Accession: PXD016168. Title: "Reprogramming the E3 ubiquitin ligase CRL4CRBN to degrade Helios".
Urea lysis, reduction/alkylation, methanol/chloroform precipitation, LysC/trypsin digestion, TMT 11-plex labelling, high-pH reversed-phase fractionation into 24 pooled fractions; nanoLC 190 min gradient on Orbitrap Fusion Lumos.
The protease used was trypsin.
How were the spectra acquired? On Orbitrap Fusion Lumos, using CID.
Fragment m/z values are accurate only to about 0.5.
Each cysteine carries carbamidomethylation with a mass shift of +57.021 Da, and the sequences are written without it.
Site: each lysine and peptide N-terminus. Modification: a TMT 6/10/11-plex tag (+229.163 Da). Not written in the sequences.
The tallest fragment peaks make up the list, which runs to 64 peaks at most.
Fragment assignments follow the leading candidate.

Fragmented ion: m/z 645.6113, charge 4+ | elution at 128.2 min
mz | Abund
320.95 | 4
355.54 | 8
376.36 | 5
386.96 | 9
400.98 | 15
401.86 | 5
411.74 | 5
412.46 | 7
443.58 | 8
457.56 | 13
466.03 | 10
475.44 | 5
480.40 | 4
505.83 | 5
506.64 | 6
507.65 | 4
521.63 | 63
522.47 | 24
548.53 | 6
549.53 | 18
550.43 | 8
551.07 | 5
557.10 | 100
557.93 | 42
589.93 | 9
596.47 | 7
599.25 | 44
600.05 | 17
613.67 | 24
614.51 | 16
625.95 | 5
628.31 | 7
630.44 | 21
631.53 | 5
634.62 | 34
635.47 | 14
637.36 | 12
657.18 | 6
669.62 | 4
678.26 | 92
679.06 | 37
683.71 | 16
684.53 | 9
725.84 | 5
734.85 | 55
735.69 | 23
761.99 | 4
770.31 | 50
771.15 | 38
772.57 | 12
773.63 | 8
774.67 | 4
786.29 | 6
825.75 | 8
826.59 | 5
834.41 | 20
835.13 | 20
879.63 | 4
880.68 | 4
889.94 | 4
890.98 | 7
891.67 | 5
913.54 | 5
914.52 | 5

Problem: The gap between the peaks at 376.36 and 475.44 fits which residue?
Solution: Subtraction gives 99.08, which matches the residue mass of valine (V) (99.07).

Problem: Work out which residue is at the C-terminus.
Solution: Lysine [K].

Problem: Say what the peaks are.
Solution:
376.36 → y1 +K
475.44 → y2 +V
772.57 → y5 +PSI
386.96 → y5++
549.53 → y8++ +STH
599.25 → y9++ +V
634.62 → y10++ +A
678.26 → y11++ +S
734.85 → y12++ +L
770.31 → y13++ +A
834.41 → y14++ +Q
480.40 → b2 +HL
400.98 → b4++ +CC
913.54 → b5 +L
521.63 → b6++ +Q
557.10 → b7++ +A
613.67 → b8++ +L
589.93 → y9-H2O++

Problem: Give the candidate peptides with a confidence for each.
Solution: HLCCLQALSAVSTHPSIVK (confidence 99%)

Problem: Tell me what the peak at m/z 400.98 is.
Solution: The ion b4++ accounts for m/z 400.98: the first 4 residues (HLCC), charge 2+.

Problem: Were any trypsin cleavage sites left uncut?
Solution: Missed cleavages: none.

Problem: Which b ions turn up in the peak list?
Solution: b2, b4, b5, b6, b7 and b8.

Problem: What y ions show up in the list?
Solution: y1, y2, y5, y8, y9, y10, y11, y12, y13 and y14.